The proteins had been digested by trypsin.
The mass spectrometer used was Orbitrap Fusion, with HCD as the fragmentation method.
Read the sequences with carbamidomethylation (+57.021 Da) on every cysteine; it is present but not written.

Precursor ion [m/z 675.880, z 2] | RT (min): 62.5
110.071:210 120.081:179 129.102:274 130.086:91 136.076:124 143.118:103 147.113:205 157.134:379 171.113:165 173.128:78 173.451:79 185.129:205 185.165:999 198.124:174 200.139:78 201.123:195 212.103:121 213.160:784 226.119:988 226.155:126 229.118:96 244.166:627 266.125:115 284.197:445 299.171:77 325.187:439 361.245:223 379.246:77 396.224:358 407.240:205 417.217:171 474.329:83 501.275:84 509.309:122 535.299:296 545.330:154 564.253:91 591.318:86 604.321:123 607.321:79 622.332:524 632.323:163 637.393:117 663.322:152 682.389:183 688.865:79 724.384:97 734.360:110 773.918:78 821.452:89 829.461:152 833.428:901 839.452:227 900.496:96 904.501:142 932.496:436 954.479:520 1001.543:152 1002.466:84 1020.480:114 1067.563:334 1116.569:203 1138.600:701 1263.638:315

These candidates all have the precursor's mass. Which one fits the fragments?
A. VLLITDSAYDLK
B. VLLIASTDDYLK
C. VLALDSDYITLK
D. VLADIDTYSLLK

C, peptide VLALDSDYITLK.

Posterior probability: 99%
Explained peaks: y(1)-H2O = 129.102; y(1)-NH3 = 130.086; Y immonium = 136.076; y(1) = 147.113; a(2) = 185.165; b(2) = 213.160; b(3) = 284.197; y(3) = 361.245; y(4) = 474.329; y(5) = 637.393; y(7) = 839.452; y(8) = 954.479; y(9) = 1067.563; y(10) = 1138.600